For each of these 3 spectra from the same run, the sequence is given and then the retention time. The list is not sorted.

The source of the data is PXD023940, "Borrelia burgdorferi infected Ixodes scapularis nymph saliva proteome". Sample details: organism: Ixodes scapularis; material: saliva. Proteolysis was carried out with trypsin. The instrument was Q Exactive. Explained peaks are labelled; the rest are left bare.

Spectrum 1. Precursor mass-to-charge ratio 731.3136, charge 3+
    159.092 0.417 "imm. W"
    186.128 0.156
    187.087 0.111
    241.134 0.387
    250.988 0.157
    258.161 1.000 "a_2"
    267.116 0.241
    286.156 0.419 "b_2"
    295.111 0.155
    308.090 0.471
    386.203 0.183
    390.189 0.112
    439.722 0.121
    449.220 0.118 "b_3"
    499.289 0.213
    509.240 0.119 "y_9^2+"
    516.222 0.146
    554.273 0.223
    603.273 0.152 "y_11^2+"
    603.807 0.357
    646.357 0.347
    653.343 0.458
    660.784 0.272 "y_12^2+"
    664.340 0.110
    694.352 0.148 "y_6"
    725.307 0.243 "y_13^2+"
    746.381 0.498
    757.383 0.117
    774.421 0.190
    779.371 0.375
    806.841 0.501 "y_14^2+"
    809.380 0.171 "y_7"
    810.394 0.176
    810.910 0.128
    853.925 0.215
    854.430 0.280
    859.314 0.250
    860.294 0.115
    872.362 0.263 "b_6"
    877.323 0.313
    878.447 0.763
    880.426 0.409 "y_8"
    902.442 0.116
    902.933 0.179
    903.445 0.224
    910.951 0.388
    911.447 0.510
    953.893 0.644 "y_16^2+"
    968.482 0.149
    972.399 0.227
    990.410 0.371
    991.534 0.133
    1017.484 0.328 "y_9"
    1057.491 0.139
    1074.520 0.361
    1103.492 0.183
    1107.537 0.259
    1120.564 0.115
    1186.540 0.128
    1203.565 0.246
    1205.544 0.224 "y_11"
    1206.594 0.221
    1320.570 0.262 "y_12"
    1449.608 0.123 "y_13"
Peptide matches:
1. WVYMYEN[Deamidated]GMHADEAYGVR | 0.99
tR = 77.8 min

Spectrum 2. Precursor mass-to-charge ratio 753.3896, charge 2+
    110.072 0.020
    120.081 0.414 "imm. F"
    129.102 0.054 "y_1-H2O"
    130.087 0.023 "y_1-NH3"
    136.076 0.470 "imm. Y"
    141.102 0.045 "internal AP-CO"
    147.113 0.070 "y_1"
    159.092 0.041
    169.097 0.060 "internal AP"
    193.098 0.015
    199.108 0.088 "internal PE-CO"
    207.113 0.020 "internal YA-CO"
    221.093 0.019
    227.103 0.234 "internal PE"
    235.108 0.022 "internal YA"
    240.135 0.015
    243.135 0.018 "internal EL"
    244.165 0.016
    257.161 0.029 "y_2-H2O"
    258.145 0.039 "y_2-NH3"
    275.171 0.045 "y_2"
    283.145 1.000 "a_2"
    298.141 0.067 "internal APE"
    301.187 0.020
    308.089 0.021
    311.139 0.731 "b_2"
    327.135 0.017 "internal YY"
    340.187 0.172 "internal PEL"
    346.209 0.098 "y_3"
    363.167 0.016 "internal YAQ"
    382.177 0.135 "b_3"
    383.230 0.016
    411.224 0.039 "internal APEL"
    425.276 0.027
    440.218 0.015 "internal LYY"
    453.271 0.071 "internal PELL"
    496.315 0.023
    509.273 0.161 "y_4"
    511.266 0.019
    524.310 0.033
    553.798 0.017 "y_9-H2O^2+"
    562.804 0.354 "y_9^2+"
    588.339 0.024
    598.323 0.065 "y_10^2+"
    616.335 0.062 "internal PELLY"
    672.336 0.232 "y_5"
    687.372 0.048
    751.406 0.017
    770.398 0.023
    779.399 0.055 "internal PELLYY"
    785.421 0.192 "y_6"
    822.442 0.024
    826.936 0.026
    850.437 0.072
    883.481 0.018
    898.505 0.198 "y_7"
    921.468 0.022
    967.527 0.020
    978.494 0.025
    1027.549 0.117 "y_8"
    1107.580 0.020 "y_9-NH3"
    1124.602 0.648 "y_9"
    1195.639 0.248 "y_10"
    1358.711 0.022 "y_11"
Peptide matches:
1. FYAPELLYYAQK | 0.99
tR = 91.0 min

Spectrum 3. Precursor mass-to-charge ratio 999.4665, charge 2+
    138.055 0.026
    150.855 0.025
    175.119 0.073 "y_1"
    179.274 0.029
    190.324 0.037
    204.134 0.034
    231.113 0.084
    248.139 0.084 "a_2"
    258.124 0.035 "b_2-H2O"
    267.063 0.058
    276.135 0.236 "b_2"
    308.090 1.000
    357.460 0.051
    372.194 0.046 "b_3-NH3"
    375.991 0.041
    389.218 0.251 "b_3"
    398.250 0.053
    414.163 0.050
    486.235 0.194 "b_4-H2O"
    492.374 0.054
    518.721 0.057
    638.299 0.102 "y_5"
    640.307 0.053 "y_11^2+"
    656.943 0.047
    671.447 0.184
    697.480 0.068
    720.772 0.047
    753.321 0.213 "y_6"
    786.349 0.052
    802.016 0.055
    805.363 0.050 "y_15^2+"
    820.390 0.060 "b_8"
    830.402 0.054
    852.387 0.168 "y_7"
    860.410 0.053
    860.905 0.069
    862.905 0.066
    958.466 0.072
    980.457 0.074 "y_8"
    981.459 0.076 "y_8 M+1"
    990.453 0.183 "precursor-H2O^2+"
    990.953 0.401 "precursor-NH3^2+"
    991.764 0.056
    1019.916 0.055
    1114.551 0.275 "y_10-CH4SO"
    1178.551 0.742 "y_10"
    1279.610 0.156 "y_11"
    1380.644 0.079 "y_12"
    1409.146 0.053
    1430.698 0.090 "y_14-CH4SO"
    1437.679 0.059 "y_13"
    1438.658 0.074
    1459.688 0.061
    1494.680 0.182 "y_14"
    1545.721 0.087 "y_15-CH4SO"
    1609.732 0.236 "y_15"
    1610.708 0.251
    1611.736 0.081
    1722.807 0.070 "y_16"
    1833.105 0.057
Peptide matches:
1. QFLN[Deamidated]GGTTPTQVDTM[Oxidation]TNR | 0.98
tR = 59.7 min